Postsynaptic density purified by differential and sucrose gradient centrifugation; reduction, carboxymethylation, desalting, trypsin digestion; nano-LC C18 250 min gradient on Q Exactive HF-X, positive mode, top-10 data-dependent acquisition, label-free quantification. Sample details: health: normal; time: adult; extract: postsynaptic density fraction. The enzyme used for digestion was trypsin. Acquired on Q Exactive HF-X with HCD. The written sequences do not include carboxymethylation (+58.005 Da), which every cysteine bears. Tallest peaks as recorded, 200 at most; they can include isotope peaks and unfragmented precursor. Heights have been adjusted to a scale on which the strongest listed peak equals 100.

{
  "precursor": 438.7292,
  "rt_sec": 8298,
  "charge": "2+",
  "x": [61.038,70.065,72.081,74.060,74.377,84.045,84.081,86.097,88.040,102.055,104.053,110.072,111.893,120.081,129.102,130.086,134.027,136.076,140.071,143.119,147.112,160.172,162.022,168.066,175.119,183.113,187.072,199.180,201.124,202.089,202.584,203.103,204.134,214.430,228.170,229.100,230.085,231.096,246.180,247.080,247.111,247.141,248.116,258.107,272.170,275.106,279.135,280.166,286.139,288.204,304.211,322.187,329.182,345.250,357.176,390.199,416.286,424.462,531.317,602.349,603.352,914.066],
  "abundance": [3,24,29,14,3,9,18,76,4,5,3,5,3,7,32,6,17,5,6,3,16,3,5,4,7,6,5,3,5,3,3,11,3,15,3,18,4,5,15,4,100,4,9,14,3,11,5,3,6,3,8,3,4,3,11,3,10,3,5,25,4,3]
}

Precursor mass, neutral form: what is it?
Take the m/z, subtract 1.00728, multiply what remains by 2, and you get 875.444 Da.

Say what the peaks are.
  147.112 y1
  246.180 y2
  345.250 y3
  416.286 y4
  531.317 y5
  602.349 y6
  275.106 b2
  129.102 y1-H2O
  130.086 y1-NH3
  228.170 y2-H2O
  134.027 a1
  247.111 a2
  187.072 internal AD
  258.107 internal ADA
  286.139 internal DAV
  357.176 internal ADAV
  72.081 immonium V
  84.081 immonium K-NH3
  86.097 immonium L/I
  88.040 immonium D
  248.116 a2+i
  603.352 y6+i

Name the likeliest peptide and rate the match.
CLADAVVK (very strong)

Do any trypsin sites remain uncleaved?
No missed sites.

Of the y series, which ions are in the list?
y1, y2, y3, y4, y5 and y6.

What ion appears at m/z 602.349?
m/z 602.349 is due to y6, that is, the last 6 residues (ADAVVK), charge 1+.